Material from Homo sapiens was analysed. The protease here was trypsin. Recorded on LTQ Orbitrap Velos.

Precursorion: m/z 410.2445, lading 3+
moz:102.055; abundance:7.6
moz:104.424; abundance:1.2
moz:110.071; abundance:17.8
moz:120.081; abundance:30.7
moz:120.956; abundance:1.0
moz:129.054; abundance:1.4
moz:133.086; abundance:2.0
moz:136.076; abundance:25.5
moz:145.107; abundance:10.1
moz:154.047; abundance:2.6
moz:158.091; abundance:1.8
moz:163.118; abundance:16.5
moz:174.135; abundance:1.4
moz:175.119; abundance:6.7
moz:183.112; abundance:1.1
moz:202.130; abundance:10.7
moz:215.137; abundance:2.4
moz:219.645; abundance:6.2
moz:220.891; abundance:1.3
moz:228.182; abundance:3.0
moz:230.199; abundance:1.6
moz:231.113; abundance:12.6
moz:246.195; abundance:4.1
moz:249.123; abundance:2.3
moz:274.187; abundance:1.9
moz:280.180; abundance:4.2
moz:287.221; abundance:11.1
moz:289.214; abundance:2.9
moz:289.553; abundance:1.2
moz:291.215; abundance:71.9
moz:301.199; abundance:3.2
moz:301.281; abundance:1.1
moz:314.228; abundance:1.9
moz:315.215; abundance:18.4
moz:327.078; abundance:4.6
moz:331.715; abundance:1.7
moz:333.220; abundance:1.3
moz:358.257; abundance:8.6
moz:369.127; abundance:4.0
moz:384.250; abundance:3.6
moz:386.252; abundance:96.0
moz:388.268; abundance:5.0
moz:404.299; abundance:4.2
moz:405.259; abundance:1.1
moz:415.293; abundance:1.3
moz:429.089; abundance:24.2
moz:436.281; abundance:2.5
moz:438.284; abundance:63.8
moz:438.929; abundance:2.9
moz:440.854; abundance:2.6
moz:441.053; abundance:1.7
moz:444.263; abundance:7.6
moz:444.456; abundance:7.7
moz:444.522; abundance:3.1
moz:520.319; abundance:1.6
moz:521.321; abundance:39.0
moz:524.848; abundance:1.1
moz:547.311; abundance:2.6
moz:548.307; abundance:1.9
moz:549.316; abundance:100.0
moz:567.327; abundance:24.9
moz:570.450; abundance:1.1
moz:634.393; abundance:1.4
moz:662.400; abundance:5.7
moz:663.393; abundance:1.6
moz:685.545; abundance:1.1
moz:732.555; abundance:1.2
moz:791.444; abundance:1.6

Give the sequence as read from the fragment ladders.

The precursor, m/z 410.2445 with charge state 3+, has neutral mass 1227.712 Da.

y ions in order from the C-terminus, measured from water plus a proton (19.018):
y1 291.215: +272.197 = K(+144.10)
y2 438.284: +147.069 = F
y3 567.327: +129.043 = E
Going from the last y ion to the whole peptide (MH+): 661.39 = residues left unassigned

With a proton (1.007) as the starting point, the b ladder from the N-terminus reads:
b1 202.130: +201.123 = G with the terminal +144.10
b2 315.215: +113.085 = L/I
b3 386.252: +71.037 = A
b4 549.316: +163.064 = Y
b5 662.400: +113.084 = L/I
b6 791.444: +129.044 = E
Step from the last b ion to MH+ less water: 419.26 = possibly F + K(+144.10) (order not shown)

It matches (+144.10)-GIAYIEFK(+144.10), which is 1227.711 Da by calculation. Note that the steps do not separate L from I.

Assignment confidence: secure
Fragment matches:
b4: 549.316
b3: 386.252
y1: 291.215
y2: 438.284
a4: 521.321
imm F: 120.081
imm Y: 136.076
y3: 567.327
b2: 315.215
a2: 287.221
b1: 202.130
a3: 358.257
imm E: 102.055
y2++: 219.645
b5: 662.400
y1-NH3: 274.187
b6: 791.444
a1: 174.135